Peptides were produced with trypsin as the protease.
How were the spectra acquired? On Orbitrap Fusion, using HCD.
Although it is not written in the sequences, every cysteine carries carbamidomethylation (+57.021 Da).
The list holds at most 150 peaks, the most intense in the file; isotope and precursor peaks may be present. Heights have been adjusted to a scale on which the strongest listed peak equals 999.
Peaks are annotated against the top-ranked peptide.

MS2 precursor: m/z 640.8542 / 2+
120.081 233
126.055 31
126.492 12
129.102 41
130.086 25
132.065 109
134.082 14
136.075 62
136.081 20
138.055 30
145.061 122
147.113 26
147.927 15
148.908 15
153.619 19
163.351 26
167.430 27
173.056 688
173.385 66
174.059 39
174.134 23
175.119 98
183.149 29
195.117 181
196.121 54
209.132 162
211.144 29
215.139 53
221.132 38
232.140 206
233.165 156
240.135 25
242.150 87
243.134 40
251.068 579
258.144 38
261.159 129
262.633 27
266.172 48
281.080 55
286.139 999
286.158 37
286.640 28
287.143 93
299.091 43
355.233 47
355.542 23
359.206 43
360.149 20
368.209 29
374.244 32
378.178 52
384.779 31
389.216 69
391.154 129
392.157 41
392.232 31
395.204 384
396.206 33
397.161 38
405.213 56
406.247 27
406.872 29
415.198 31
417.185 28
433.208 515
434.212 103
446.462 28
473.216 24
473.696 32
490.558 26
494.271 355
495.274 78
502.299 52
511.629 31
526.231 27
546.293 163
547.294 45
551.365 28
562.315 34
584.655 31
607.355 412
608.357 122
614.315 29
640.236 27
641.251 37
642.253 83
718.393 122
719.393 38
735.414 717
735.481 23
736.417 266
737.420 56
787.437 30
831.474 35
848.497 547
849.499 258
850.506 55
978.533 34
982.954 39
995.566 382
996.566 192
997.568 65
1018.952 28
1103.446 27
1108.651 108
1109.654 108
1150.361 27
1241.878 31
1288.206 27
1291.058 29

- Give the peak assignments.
  175.119 y1, 232.140 y2, 395.204 y3, 494.271 y4, 607.355 y5, 735.414 y6, 368.209 y6^2+, 848.497 y7, 995.566 y8, 1108.651 y9, 173.056 b1, 286.139 b2, 433.208 b3, 546.293 b4, 787.437 b6, 378.178 y3-17, 718.393 y6-17, 831.474 y7-17, 978.533 y8-17, 415.198 b3-18, 145.061 a1, 258.144 a2, 405.213 a3, 233.165 int LF-28, 242.150 int LQ, 261.159 int LF, 355.233 int LQI, 374.244 int LFL, 389.216 int FLQ, 502.299 int LFLQ, 120.081 F immonium, 136.075 Y immonium, 174.059 b1 13C, 287.143 b2 13C, 396.206 y3 13C, 434.212 b3 13C, 495.274 y4 13C, 547.294 b4 13C, 608.357 y5 13C, 719.393 y6-17 13C, 736.417 y6 13C, 737.420 y6 13C2, 849.499 y7 13C, 850.506 y7 13C2, 996.566 y8 13C, 997.568 y8 13C2, 1109.654 y9 13C

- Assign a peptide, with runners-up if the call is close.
  - [Carbamyl]-ELFLQIVYGR (probable)

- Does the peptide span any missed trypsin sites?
  The peptide contains none.

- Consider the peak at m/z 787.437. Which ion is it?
  m/z 787.437 corresponds to b6, i.e. the first 6 residues (ELFLQI), charge 1+.